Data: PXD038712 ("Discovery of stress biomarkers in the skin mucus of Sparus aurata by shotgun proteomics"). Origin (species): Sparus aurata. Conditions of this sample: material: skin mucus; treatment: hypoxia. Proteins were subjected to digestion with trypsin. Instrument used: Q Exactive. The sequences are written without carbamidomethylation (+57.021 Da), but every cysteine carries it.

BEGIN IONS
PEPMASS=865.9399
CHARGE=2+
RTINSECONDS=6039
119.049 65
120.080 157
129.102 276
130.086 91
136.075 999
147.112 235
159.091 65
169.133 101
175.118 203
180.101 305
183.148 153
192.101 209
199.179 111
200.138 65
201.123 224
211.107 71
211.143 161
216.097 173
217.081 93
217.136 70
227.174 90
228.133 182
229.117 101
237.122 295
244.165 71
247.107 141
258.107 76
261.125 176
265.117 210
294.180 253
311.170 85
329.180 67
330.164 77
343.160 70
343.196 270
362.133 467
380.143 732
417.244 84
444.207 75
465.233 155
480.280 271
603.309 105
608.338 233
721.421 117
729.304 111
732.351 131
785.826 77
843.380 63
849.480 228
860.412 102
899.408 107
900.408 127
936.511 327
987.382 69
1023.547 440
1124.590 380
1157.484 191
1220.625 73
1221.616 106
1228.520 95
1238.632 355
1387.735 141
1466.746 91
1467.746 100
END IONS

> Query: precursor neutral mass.
1729.865 Da, from (m/z − 1.00728) × 2.

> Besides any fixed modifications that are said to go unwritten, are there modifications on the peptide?
None.

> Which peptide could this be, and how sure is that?
YTDLNTSSGAIQSVFK [probable, 90%]

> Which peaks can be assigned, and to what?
[(147.112, "y1"), (294.180, "y2"), (480.280, "y4"), (608.338, "y5"), (721.421, "y6"), (849.480, "y8"), (936.511, "y9"), (1023.547, "y10"), (1124.590, "y11"), (1238.632, "y12"), (1466.746, "y14"), (265.117, "b2"), (380.143, "b3"), (129.102, "y1-H2O"), (130.086, "y1-NH3"), (1220.625, "y12-H2O"), (1221.616, "y12-NH3"), (247.107, "b2-H2O"), (362.133, "b3-H2O"), (237.122, "a2"), (200.138, "internal LN-CO"), (201.123, "internal DL-CO"), (216.097, "internal NT"), (217.081, "internal TD"), (228.133, "internal LN"), (229.117, "internal DL"), (311.170, "internal LNT-H2O"), (329.180, "internal LNT"), (330.164, "internal TDL"), (343.160, "internal DLN"), (444.207, "internal TDLN"), (120.080, "imm F"), (136.075, "imm Y"), (1467.746, "y14 M+1")]